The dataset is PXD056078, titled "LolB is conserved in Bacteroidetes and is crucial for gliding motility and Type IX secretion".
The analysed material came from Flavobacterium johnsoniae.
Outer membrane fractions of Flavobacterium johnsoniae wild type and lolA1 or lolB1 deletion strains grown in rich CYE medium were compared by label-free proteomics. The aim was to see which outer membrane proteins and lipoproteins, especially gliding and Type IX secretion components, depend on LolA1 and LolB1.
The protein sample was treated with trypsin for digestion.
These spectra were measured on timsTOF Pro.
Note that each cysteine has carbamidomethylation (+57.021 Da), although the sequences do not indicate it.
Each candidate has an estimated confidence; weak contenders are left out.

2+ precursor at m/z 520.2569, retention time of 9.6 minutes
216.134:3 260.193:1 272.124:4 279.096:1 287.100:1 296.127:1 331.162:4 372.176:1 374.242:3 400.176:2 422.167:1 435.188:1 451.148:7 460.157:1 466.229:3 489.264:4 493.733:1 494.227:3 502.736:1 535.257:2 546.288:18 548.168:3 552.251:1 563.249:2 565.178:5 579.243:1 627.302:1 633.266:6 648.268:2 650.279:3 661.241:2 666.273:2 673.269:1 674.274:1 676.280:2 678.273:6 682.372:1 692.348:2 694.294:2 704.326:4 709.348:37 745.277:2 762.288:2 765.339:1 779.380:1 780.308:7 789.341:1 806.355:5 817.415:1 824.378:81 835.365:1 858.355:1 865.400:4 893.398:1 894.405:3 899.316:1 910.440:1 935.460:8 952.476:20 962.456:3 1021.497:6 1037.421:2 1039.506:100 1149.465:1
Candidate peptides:
* SKDYGDNIK (firm, 99%)
Mods: none | Formula: C44H70N12O17 | Calculated monoisotopic mass: 1038.4982 Da | Precursor error: +1.0 ppm | Intensity explained: 78% | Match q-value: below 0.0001
Ions assigned:
ion	m/z
y2	260.193
y3	374.242
y4	489.264
y5	546.288
y6	709.348
y7	824.378
y8	952.476
b2	216.134
b3	331.162
b4	494.227
b6	666.273
b7	780.308
b8	893.398
y7-H2O	806.355
y8-NH3	935.460
b6-H2O	648.268
a4	466.229
a8	865.400
precursor	1039.506
internal DY	279.096
internal GDN	287.100
internal DYGD	451.148